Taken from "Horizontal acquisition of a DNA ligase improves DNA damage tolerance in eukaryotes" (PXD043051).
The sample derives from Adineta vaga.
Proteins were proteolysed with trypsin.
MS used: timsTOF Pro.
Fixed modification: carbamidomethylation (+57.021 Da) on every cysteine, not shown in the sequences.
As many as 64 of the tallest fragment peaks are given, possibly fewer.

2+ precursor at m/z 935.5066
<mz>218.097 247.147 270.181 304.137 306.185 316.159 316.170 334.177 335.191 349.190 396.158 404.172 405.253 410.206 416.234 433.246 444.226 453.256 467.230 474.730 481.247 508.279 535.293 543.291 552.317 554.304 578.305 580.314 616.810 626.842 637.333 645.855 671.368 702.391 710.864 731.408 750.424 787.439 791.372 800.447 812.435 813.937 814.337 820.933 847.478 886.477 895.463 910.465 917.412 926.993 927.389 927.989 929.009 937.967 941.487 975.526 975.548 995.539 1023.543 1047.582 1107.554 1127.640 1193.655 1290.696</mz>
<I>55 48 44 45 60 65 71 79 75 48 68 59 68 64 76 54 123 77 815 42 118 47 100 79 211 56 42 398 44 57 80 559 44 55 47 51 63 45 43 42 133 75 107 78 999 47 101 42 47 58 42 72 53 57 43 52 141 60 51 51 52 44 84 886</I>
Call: VFYGIPFAQPPVEHLR (confident)
PTMs: none | Precursor mass error: +2.6 ppm
Fragment annotation:
* 554.304 = y4
* 750.424 = y6
* 847.478 = y7
* 975.548 = y8
* 1193.655 = y10
* 1290.696 = y11
* 645.855 = y11²⁺
* 702.391 = y12²⁺
* 812.435 = y14²⁺
* 247.147 = b2
* 410.206 = b3
* 467.230 = b4
* 580.314 = b5
* 895.463 = b8
* 1023.543 = b9
* 637.333 = y11-NH3²⁺
* 552.317 = a5
* 995.539 = a9
* 926.993 = p-NH3²⁺
* 334.177 = YGI internal
* 444.226 = PFAQ internal
* 481.247 = FYGI internal